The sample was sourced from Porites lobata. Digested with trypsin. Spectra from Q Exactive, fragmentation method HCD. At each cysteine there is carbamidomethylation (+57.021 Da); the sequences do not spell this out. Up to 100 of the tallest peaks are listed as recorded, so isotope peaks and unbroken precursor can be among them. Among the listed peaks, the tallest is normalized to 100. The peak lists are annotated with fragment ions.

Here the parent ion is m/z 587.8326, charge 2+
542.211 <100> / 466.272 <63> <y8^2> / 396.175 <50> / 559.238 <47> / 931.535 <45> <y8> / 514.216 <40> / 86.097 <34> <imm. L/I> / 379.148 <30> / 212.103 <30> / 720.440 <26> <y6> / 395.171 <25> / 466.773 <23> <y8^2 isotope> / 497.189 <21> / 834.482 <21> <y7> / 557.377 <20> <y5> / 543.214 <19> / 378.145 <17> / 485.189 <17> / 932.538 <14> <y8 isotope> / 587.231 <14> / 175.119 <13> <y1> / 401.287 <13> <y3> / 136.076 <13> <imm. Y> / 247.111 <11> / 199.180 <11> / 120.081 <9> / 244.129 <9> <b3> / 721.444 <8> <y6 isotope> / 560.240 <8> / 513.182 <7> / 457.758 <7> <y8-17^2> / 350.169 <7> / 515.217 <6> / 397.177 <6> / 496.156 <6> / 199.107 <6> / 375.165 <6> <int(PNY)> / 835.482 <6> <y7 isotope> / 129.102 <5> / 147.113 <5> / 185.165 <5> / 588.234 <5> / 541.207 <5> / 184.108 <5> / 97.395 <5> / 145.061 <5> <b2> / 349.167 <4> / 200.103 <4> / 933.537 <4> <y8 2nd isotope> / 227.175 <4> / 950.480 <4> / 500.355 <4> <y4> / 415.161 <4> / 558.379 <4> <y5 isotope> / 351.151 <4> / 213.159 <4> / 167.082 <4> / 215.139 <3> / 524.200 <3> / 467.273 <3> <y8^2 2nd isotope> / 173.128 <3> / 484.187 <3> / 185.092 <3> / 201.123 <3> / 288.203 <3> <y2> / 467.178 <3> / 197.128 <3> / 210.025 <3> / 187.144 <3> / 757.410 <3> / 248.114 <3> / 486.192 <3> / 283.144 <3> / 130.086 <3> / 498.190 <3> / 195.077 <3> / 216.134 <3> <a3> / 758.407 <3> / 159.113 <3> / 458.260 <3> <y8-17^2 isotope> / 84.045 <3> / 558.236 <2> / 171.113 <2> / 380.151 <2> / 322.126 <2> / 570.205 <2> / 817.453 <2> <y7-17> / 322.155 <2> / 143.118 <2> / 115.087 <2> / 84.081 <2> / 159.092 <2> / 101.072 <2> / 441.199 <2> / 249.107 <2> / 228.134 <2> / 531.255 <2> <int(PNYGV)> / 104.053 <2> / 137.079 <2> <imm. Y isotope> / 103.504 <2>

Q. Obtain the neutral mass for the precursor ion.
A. (m/z − 1.00728) × 2 = 1173.651 Da.

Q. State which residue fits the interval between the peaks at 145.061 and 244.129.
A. Subtraction gives 99.068, which matches the residue mass of valine (V) (99.068).

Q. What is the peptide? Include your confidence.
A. SGVPNYGVLIR (0.99)

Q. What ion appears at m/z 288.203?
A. Ion: y2. m/z: 288.203. Corresponds to the last 2 residues (IR), charge 1+.

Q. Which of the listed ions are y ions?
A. y1, y2, y3, y4, y5, y6, y7 and y8.

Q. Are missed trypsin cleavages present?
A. None present.

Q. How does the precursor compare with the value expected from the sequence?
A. Theoretical m/z 587.8326; mass error 0.0 ppm.